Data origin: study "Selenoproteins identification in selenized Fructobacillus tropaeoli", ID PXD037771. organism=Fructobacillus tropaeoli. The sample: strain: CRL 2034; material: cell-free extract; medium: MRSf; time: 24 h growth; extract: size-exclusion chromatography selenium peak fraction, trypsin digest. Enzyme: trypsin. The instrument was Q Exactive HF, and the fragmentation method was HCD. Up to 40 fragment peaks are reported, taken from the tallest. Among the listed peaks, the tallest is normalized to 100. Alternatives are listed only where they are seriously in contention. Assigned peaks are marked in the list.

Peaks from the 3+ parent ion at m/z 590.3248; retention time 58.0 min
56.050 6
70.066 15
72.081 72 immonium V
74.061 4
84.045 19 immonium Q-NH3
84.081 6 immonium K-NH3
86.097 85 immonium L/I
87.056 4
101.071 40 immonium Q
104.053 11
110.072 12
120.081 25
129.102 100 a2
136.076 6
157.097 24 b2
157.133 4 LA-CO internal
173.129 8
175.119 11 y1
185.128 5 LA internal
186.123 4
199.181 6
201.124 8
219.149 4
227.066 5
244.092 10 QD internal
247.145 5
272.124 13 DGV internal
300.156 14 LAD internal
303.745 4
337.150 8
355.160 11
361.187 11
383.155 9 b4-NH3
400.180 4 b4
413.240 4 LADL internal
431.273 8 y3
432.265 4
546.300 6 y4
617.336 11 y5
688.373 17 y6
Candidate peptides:
1. GVQDGVLADLLAADQKR, strong, 90%
Mods: none
Formula: C75H129N23O26
Monoisotopic mass: 1767.9479 Da
Cleavages seen: 7 of 16
Taxon: Fructobacillus tropaeoli